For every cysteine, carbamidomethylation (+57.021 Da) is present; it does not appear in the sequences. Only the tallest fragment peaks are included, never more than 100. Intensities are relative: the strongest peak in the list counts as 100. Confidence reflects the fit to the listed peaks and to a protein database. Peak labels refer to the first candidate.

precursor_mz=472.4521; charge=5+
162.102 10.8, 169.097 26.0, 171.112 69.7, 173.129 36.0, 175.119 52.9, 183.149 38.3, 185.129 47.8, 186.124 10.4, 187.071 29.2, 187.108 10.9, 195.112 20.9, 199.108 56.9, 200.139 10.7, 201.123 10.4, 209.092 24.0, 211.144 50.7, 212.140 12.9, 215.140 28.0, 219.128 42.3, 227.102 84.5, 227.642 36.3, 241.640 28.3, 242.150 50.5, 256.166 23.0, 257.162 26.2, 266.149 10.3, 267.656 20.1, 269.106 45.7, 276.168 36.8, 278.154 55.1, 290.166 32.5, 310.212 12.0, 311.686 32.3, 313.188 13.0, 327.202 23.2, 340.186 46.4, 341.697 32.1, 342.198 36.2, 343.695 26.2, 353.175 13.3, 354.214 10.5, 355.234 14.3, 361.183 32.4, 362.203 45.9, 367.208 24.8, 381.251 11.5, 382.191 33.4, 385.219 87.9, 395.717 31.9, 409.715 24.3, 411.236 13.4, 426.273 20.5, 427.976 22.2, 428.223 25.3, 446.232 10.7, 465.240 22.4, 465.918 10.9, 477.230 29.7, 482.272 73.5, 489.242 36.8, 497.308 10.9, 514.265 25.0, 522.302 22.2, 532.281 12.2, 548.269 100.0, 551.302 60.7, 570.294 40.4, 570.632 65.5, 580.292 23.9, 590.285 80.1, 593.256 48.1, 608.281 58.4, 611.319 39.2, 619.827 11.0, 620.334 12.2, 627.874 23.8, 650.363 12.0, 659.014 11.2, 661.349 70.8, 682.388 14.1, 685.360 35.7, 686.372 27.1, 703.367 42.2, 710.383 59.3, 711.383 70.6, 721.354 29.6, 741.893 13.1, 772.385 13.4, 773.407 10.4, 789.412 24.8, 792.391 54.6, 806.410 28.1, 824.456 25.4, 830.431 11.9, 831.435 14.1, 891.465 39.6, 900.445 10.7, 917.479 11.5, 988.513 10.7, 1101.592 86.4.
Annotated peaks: 385.219 b4, 1101.592 y10, 482.272 b5, 570.632 y15 3+ 13C, 551.302 y10 2+, 608.281 internal PEIMH, 278.154 y2, 792.391 y7, 593.256 y5, 340.186 internal PEI, 570.294 y15 3+, 891.465 y8, 611.319 y11-NH3 2+, 685.360 y12 2+, 382.191 internal IMH, 290.166 b6 2+, 361.183 y6 2+, 721.354 y6, 241.640 b5 2+, 806.410 y14 2+, 257.162 b3, 367.208 b4-H2O, 465.240 b5-NH3, 411.236 internal GKQP, 741.893 y13 2+, 620.334 y11 2+ 13C, 650.363 b7, 310.212 internal PLV, 381.251 internal PLVA, 619.827 y11 2+, 446.232 y8 2+, 354.214 internal KQP, 266.149 internal PPA
Proposed peptides:
1. AGKQPPAPEIMHPLVAKGEEMK, probability 0.99
Calculated mass: 2357.2236 Da; Mass error: +0.2 ppm; Matched intensity: 36%; From protein: Pyruvate, phosphate dikinase (CCNA_01538, A0A0H3C7L8); Taxon: Caulobacter vibrioides
Probable second peptide in the scan: LERDPVITQADR (3+, m/z 471.59): 175.119 y1, 489.242 y4, 514.265 b4, 590.285 y5, 703.367 y6, 710.383 b6

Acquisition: Sample organism: Caulobacter vibrioides. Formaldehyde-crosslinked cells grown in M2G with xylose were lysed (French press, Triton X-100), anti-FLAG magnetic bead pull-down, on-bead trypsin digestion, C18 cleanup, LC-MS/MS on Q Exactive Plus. Recorded for this sample: strain: NA1000 derivative; material: cells; extract: anti-FLAG co-immunoprecipitation after formaldehyde crosslinking. Cleaved with trypsin. MS/MS on Q Exactive Plus, fragmentation by HCD.